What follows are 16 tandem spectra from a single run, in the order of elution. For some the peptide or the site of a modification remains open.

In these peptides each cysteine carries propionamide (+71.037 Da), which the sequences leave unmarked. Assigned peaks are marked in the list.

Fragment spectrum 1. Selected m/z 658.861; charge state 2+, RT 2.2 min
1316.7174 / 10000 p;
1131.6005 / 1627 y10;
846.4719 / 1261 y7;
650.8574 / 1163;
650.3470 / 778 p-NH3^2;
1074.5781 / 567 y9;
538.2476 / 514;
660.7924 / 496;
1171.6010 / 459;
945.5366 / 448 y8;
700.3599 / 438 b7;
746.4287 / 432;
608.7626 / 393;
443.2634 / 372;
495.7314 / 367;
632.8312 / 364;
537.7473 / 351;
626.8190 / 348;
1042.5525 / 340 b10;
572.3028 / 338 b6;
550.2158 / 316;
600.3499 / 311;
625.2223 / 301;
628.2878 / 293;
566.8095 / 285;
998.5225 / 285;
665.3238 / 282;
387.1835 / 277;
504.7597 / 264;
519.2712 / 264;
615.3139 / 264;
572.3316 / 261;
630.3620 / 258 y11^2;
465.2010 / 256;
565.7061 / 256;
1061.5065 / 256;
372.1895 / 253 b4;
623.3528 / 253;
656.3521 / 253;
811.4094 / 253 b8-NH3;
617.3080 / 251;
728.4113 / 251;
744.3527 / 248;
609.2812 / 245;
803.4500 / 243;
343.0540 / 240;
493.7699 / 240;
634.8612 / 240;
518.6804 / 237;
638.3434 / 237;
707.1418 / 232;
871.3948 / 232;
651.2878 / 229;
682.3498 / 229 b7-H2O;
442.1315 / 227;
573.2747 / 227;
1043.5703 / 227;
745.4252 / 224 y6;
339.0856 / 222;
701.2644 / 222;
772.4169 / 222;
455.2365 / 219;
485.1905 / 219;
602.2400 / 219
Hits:
#1 GKGEVTQQTIQK | very strong, 99%
Order not fixed by the main ion series: Q8-I10, Q11-K12

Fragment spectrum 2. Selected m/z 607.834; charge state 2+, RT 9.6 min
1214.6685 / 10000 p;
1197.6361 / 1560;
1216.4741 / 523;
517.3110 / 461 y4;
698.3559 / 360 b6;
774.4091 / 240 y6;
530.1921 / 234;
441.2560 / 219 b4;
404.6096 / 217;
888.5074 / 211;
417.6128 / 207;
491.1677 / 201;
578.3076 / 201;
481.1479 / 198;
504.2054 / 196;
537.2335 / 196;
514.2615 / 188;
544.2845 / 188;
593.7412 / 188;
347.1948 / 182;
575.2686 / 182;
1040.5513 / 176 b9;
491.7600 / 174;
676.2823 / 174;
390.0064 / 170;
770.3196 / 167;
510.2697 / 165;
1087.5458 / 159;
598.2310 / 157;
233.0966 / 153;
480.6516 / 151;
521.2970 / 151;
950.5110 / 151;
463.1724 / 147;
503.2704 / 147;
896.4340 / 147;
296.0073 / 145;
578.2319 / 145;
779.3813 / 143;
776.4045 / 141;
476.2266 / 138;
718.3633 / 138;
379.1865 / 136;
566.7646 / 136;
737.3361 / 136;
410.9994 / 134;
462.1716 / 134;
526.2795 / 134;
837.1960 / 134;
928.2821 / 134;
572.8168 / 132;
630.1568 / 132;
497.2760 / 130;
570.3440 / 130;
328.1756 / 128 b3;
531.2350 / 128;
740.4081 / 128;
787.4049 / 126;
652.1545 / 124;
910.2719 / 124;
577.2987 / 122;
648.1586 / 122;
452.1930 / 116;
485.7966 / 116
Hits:
#1 RGNIQEIQTR | strong, 90%
Order not fixed by the main ion series: R1-N3, Q5-E6, I7-T9

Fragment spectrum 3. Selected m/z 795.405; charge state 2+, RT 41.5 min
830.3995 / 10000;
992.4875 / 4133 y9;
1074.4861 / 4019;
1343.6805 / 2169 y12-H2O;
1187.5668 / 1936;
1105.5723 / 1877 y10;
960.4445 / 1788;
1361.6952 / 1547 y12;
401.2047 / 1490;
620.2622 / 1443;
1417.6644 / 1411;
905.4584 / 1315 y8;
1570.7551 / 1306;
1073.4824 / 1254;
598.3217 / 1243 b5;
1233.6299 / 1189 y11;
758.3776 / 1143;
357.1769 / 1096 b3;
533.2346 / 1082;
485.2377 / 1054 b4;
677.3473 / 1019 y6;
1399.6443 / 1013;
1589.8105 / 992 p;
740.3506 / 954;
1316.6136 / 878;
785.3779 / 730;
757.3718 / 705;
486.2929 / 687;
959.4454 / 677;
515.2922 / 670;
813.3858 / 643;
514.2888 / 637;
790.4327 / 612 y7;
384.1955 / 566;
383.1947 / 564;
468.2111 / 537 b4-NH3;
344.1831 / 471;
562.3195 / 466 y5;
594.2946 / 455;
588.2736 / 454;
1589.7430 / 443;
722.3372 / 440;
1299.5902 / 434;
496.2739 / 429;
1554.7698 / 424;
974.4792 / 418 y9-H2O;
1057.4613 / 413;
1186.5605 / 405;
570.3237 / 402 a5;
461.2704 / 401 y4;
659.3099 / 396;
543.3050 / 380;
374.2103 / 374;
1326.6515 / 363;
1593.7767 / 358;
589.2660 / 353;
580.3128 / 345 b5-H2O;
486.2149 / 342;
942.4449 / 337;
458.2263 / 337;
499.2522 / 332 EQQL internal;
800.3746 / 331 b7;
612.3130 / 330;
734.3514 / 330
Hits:
#1 VEQQLSDLDTSVQK | very strong, 99%
Order not fixed by the main ion series: V1-E2, S11-K14

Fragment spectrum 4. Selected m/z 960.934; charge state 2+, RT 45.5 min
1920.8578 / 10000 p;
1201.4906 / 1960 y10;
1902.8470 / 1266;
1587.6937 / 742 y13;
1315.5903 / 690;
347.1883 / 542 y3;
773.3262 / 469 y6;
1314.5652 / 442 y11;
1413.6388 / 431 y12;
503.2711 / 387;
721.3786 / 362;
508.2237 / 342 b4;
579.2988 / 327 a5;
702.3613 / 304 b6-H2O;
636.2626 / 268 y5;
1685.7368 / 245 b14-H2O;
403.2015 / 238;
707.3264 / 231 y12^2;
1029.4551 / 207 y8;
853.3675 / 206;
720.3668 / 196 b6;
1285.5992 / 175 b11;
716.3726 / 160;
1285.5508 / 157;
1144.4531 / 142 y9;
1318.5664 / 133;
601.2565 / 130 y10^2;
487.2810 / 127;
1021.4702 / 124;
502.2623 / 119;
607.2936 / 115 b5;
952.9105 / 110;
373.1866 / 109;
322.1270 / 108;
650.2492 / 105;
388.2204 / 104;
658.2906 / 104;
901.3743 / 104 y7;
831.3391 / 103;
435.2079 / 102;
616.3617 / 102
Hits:
#1 FSVCVLGDQQHCDEAK | very strong, 99%
Order not fixed by the main ion series: F1-V3, C12-D13, E14-K16

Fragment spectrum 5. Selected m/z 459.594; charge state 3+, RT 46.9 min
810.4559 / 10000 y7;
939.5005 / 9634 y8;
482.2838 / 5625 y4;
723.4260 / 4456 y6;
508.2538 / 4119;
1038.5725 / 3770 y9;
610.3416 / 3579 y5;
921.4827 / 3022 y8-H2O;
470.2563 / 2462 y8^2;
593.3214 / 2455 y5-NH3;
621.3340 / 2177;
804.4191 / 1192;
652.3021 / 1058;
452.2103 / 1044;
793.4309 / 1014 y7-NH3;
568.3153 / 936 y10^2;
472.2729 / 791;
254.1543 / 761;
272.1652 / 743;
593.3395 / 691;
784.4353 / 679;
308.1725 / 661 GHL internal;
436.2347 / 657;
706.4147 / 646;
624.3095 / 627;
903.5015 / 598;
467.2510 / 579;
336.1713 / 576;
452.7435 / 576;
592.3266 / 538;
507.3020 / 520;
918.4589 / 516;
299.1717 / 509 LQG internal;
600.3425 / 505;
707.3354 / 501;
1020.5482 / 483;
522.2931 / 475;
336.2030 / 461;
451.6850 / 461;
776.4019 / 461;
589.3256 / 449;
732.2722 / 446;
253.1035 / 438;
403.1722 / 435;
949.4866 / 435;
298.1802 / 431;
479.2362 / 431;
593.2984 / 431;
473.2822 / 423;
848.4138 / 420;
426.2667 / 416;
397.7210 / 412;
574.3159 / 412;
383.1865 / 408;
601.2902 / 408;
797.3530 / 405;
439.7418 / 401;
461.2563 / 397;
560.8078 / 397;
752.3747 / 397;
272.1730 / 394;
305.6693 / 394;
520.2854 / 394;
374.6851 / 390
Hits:
#1 ALGPVESLQGHLR | very strong, 99%
Order not fixed by the main ion series: A1-G3, G10-R13

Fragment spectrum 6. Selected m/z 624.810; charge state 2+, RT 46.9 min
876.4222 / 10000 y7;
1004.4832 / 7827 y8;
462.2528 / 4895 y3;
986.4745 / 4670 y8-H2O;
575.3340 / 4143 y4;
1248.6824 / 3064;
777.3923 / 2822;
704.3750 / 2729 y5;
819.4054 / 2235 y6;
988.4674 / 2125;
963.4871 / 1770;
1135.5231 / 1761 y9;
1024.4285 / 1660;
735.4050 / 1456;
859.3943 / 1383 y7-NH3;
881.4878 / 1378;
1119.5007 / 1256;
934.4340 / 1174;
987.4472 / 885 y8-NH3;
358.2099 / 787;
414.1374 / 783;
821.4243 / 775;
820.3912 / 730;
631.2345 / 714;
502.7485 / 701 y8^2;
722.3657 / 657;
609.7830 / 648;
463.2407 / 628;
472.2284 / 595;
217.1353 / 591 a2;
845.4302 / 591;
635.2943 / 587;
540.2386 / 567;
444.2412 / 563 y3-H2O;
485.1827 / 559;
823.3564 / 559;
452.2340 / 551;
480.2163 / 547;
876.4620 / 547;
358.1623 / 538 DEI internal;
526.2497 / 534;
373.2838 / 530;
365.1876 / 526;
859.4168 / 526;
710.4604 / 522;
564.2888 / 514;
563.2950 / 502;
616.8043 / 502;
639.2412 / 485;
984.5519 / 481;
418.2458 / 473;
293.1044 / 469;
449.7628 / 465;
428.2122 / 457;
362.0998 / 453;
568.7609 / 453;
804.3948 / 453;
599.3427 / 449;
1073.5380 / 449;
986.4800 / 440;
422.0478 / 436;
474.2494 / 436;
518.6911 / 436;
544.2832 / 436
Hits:
#1 LMQGDEICLR | very strong, 99%
Order not fixed by the main ion series: C8-R10

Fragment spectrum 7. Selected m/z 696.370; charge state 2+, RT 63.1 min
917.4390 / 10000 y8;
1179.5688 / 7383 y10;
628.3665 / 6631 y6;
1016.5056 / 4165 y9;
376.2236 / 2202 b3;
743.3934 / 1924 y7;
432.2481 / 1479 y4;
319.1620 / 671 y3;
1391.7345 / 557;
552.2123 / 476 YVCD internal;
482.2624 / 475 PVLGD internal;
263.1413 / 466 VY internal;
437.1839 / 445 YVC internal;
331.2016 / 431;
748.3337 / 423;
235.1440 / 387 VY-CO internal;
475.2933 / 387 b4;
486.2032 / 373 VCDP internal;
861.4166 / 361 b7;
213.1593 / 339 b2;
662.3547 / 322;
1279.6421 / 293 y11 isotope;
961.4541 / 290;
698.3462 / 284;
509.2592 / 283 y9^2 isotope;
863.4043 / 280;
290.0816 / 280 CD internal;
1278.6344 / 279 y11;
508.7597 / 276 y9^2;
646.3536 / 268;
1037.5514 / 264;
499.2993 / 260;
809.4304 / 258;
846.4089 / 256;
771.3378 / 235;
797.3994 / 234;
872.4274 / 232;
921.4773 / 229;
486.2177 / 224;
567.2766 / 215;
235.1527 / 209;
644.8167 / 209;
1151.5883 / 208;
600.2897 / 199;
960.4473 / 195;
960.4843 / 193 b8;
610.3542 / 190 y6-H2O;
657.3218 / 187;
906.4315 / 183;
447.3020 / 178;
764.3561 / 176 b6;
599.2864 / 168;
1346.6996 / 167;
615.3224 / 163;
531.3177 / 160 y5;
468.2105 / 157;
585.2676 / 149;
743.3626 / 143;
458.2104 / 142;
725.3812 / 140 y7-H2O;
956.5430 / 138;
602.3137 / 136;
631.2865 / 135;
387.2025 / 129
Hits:
#1 LVYVCDPVLGDK | very strong, 99%
Order not fixed by the main ion series: G10-K12

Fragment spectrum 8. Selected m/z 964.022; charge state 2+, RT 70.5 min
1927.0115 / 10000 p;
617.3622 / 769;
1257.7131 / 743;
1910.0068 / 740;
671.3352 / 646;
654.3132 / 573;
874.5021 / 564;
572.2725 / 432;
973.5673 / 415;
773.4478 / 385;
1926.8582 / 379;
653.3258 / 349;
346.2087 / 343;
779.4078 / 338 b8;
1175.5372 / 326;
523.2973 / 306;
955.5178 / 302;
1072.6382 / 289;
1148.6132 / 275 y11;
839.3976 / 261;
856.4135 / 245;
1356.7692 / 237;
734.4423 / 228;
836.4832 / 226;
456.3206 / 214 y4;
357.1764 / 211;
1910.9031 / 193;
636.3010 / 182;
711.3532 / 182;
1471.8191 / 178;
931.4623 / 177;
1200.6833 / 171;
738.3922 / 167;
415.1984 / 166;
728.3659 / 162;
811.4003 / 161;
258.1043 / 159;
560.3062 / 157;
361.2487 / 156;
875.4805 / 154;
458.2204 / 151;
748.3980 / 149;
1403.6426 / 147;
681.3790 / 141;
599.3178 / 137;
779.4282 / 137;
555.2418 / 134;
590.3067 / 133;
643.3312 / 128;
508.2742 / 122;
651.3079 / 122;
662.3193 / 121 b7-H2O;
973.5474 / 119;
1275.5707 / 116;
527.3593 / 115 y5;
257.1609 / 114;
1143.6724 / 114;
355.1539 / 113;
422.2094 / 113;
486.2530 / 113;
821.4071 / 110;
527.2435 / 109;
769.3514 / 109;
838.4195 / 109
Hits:
#1 VGADLSHVFCASAAAPVIK | weak, 60%
#2 anything else | weak, 40%

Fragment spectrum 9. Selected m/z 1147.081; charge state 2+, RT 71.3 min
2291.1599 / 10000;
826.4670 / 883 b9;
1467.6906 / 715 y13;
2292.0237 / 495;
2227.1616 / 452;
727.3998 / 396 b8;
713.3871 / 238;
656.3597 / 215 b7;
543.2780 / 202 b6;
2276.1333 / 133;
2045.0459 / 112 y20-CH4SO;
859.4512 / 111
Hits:
#1 ALAETGIAVPSYYNPAAVNPM(+15.99)K | weak, 60%
#2 anything else | weak, 40%

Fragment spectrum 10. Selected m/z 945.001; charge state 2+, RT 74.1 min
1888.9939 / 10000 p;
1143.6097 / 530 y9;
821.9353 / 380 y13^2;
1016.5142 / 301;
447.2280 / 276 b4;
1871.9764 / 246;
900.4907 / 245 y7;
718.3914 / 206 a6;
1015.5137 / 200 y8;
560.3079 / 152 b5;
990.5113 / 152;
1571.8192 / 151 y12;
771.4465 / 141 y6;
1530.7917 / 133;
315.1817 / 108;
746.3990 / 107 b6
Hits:
#1 FVAELWKDEIQNIQR | very strong, 99%
Order not fixed by the main ion series: F1-V2, I10-R15

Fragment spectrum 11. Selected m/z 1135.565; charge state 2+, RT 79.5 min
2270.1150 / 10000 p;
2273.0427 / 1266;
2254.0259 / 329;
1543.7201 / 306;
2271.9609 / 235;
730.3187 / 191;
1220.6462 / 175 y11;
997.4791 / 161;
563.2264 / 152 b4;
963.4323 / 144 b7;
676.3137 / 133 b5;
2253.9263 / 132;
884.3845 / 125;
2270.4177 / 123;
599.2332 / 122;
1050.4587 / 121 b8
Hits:
#1 YPQCLCLSPTYELALQTGK | weak, 60%
#2 anything else | weak, 40%

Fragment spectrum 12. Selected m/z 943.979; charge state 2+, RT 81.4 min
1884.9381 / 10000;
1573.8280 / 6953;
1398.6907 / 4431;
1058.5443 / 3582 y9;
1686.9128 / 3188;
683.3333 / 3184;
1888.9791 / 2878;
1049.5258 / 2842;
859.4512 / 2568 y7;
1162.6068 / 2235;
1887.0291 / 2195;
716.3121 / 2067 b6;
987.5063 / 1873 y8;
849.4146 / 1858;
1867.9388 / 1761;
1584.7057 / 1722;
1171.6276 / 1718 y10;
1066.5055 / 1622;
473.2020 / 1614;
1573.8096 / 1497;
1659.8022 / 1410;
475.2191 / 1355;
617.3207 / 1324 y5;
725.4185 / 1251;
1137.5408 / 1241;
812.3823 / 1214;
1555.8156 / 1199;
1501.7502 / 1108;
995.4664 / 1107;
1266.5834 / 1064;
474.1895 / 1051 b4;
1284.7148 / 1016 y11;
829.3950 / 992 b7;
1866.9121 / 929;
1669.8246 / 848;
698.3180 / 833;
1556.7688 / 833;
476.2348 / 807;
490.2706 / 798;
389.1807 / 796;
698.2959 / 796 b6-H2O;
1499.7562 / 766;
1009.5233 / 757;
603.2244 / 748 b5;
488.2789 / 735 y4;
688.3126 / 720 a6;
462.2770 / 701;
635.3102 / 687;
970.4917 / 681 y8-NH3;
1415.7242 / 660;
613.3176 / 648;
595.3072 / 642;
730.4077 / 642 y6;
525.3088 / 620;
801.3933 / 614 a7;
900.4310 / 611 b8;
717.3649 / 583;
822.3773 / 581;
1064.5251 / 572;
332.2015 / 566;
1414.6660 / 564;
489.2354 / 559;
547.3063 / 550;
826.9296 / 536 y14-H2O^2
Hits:
#1 TDQEELLAQELENLNK | very strong, 99%
Order not fixed by the main ion series: T1-E4, N13-K16

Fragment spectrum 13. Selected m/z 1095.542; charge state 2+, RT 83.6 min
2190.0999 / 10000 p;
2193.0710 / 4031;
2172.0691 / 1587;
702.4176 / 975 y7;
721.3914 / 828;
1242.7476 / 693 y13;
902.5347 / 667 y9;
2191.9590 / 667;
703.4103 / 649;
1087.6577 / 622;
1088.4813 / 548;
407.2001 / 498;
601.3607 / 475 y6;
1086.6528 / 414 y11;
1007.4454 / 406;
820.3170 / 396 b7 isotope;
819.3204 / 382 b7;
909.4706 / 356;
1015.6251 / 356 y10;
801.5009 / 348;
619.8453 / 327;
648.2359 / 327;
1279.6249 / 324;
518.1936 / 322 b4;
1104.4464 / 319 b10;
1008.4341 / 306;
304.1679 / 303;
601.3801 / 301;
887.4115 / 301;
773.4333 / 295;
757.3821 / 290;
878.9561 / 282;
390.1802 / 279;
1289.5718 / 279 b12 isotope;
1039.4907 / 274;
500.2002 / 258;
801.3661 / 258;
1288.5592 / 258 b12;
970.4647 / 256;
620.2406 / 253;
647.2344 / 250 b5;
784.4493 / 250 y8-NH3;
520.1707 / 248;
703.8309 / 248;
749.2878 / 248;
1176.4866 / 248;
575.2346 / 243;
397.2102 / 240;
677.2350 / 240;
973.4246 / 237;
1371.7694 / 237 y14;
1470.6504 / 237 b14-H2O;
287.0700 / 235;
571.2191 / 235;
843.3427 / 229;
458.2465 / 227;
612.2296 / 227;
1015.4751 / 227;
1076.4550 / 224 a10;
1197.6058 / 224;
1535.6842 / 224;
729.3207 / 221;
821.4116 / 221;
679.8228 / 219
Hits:
#1 CEDVETAEGVALTVTGVAQVK | strong, 90%
Order not fixed by the main ion series: C1-V4, T6-A7, G9-V10, T13-V14, G16-K21

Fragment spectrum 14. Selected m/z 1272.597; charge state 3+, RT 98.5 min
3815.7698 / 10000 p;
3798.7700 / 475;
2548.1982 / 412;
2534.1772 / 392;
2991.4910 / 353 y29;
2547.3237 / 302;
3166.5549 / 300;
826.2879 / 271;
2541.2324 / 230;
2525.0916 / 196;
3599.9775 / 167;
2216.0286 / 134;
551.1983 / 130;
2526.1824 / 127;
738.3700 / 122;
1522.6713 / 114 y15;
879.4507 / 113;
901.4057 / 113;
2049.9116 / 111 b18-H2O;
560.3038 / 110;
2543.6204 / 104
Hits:
#1 CPDYTCPITFSSPADITILLDGSASVGSHNFDTTK | weak, 60%
#2 anything else | weak, 40%

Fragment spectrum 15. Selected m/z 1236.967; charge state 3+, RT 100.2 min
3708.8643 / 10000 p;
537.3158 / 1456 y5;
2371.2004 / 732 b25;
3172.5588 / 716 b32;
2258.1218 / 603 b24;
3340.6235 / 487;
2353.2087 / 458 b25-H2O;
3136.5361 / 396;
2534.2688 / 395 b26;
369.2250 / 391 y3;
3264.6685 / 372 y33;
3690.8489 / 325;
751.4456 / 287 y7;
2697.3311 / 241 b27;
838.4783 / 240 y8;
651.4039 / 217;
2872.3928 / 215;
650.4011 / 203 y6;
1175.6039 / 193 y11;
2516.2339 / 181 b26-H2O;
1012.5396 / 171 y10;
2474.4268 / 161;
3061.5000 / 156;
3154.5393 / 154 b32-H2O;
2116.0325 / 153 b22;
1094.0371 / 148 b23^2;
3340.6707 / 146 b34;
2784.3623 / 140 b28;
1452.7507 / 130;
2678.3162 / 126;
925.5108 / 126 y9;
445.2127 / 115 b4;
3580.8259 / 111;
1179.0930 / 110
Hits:
#1 EPFAPSLGSAFHLPDAPPAAAAAALYYSSSTLPAPPR | strong, 90%
Order not fixed by the main ion series: E1-A4, P5-A22, P33-A34, P35-R37

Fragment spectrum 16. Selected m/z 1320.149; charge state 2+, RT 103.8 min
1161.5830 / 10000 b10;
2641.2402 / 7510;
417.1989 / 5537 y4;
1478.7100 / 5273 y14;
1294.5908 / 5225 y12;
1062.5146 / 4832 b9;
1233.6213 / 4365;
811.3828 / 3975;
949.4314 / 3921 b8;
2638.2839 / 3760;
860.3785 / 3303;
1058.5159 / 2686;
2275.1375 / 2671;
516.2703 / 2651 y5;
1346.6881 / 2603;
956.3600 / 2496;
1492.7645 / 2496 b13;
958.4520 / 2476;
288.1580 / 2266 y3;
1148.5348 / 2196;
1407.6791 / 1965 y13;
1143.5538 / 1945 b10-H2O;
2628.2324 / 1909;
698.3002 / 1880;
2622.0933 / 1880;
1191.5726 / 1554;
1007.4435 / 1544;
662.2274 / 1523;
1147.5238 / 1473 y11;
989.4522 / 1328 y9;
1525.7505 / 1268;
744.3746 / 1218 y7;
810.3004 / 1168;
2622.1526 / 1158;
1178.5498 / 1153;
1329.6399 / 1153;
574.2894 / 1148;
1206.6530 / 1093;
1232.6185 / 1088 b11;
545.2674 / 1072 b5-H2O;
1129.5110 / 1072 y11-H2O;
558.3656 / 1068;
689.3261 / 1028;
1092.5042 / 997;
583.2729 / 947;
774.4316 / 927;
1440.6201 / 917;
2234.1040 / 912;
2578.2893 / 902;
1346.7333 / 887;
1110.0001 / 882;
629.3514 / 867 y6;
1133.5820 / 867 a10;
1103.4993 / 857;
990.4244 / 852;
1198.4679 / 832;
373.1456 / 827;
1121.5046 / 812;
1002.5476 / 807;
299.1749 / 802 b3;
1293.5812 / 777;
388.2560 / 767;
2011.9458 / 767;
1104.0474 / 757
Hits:
#1 NIATYEEQLVALFGTNMDIVEPTA | very strong, 99%
Order not fixed by the main ion series: N1-A3, T4-Q8, G14-T15, N16-M17, P22-A24

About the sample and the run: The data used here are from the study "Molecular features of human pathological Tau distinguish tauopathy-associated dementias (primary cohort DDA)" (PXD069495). The analysed material came from Homo sapiens. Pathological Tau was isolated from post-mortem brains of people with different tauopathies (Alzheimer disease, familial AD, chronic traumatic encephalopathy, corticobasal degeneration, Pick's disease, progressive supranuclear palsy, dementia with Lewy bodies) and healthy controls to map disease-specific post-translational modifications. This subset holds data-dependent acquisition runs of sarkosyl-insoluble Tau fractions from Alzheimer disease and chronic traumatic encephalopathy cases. Sample details: material: cerebral cortex; clinical group: chronic traumatic encephalopathy; extract: sarkosyl-insoluble fraction. The protein sample was treated with trypsin for digestion. Mass spectrometer used: timsTOF Pro.